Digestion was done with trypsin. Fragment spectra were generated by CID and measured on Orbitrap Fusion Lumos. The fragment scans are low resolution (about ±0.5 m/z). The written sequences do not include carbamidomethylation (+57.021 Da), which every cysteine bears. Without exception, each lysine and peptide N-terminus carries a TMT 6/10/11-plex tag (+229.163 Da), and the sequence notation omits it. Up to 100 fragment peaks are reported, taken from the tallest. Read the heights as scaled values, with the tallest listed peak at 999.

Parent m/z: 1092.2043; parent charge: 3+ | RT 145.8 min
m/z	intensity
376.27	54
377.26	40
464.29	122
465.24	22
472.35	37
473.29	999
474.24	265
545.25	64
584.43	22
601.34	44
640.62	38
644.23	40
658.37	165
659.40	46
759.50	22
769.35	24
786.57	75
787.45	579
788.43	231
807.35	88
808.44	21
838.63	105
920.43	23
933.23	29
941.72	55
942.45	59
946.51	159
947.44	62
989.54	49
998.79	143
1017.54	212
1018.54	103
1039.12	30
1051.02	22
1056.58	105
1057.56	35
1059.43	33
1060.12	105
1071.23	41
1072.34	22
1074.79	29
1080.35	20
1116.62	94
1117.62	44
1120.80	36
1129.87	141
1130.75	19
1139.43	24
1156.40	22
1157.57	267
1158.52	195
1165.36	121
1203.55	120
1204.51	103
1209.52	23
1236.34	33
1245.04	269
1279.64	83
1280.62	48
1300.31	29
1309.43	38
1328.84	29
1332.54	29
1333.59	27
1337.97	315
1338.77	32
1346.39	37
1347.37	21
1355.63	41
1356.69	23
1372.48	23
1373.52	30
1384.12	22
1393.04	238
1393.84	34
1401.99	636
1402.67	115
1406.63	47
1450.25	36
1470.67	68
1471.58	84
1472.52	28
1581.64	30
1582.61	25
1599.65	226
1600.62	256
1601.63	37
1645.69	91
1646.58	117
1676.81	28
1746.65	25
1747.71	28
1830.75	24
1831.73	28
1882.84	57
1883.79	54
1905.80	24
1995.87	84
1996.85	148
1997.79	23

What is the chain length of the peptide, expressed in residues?
Residue count: 26.

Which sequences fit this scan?
- FSPPEPGDTPTDEPDALYVACQGQPK, probability 0.99

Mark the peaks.
376.27 (y_1), 464.29 (b_2), 465.24 (b_2 iso1), 473.29 (y_2), 474.24 (y_2 iso1), 584.43 (y_3-NH3), 601.34 (y_3), 658.37 (y_4 or b_4), 786.57 (y_5), 787.45 (b_5), 788.43 (b_5 iso1), 838.63 (y_13^2+), 946.51 (y_6), 947.44 (y_6 iso1), 989.54 (b_17-H2O^2+), 998.79 (b_17^2+), 1017.54 (y_7), 1018.54 (y_7 iso1), 1056.58 (b_8), 1057.56 (b_8 iso1), 1059.43 (y_17^2+), 1116.62 (y_8), 1117.62 (y_8 iso1), 1129.87 (b_19^2+), 1157.57 (b_9), 1158.52 (b_9 iso1), 1165.36 (b_20^2+), 1245.04 (b_21^2+ or y_21^2+), 1279.64 (y_9), 1280.62 (y_9 iso1), 1337.97 (b_23^2+), 1355.63 (b_11), 1356.69 (b_11 iso1), 1401.99 (b_24^2+), 1470.67 (b_12), 1599.65 (b_13), 1600.62 (b_13 iso1), 1882.84 (b_16), 1883.79 (b_16 iso1), 1995.87 (b_17)

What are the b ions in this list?
b2, b5, b8, b9, b11, b12, b13, b16, b17, b19, b20, b23 and b24.